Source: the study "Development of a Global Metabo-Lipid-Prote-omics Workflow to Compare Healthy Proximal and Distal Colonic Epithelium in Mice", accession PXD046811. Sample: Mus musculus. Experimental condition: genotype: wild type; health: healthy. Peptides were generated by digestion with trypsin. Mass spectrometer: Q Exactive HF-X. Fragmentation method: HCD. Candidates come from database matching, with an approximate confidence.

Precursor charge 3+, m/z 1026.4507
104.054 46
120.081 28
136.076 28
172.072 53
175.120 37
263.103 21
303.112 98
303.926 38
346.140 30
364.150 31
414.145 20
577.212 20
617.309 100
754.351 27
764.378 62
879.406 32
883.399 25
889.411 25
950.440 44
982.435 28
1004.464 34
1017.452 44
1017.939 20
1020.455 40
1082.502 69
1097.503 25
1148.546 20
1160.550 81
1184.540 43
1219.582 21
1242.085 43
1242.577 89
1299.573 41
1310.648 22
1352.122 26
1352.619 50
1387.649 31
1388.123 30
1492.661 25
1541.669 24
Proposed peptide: N(deam)GMAGYYGVSLADWVC(cam)LAQHESNYNTR (35%); else NGMAGYYGVSLADWVC(cam)LAQHESNYNTR picked at isotope +1 (5%); else something unlisted (60%)
Marked peaks (best match):
1242.577 → y21^2+i
1160.550 → y20^2
1082.502 → y18^2
1352.619 → y23^2+i
104.054 → imm(M)
1242.085 → y21^2
1020.455 → y8
175.120 → y1
1387.649 → y24^2
982.435 → y16^2
136.076 → imm(Y)
754.351 → y6
1352.122 → y23^2
889.411 → y14^2
883.399 → y7
1492.661 → y12
414.145 → b5-H2O
577.212 → b6-H2O